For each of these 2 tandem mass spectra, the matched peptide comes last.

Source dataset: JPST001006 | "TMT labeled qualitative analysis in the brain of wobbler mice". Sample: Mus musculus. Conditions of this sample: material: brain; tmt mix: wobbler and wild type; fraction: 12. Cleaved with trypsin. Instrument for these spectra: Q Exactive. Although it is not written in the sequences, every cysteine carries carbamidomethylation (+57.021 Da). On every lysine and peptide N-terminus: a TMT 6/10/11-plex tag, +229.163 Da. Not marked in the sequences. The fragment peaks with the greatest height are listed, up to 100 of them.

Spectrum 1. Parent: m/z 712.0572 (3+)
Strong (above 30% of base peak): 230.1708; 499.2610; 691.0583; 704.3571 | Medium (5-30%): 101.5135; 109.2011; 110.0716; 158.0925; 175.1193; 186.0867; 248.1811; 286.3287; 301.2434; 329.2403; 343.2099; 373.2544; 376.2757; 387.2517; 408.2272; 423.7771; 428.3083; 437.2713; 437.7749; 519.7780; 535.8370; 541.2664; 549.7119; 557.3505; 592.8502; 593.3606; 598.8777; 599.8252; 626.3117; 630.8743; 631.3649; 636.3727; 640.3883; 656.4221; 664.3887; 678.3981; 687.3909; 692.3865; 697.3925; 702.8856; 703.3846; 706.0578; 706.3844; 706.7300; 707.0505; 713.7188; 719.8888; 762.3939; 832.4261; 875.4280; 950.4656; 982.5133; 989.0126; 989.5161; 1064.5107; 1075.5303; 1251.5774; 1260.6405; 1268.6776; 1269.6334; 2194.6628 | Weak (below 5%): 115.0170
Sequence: KGETPVNSTMSIGQAR [90%]
Chemical formula: C84[13C]8H158N24[15N]2O29S | Error: -5.6 ppm | From protein: Guanine nucleotide-binding protein G(I)/G(S)/G(O) subunit gamma-3 (Gng3, P63216)
Peak labels: [(230.1708, "tag ion"), (175.1193, "y1"), (706.3844, "prec-NH3^3+"), (387.2517, "b3^2+"), (437.7749, "b4^2+"), (535.8370, "b6^2+"), (762.3939, "y7"), (1064.5107, "y10"), (706.0578, "prec-H2O^3+"), (636.3727, "b8^2+"), (1260.6405, "y12"), (950.4656, "y9"), (592.8502, "b7^2+"), (158.0925, "y1-NH3")]

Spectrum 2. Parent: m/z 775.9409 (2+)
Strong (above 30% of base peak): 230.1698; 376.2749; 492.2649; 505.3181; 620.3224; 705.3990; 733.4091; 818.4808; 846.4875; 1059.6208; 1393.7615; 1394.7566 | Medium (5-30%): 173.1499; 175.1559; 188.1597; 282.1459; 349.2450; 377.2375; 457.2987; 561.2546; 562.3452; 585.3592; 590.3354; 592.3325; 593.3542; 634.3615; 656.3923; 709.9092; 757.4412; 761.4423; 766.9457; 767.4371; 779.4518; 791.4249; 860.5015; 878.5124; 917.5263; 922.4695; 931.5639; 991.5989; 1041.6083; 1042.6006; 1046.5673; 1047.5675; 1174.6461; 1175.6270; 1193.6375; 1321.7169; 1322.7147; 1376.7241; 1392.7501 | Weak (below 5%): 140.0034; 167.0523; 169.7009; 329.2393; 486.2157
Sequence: FDQLLAEEK [99%]
Chemical formula: C65[13C]8H117N13[15N]2O21 | Error: -5.5 ppm
Peak labels: [(492.2649, "b2"), (230.1698, "tag ion"), (376.2749, "y1"), (705.3990, "y4"), (818.4808, "y5"), (733.4091, "b4"), (620.3224, "b3"), (846.4875, "b5"), (505.3181, "y2"), (1059.6208, "y7"), (767.4371, "prec-NH3^2+"), (766.9457, "prec-H2O^2+"), (917.5263, "b6"), (634.3615, "y3"), (377.2375, "b1"), (1047.5675, "b7 isotope"), (931.5639, "y6"), (1046.5673, "b7"), (1174.6461, "y8"), (1042.6006, "y7-NH3"), (349.2450, "a1"), (1041.6083, "y7-H2O"), (592.3325, "a3")]